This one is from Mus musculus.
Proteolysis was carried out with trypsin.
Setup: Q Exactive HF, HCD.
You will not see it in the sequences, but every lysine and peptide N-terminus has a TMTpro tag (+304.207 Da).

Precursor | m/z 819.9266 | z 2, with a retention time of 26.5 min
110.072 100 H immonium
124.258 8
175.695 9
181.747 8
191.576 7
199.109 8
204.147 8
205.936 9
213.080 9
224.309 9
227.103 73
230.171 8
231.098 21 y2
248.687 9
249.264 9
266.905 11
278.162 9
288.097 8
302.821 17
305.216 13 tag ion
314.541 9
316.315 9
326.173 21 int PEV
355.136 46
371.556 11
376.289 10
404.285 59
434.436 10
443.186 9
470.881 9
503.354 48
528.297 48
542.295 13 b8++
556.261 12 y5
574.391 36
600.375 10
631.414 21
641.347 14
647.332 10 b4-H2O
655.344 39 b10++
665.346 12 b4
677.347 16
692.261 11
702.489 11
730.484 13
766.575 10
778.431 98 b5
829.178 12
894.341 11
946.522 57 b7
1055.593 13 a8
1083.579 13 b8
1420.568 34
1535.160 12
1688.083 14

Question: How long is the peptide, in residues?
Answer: 13 residues in total.

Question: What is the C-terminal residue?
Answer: Aspartate, D.

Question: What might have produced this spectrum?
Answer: GESSLPAHPEVPD 0.98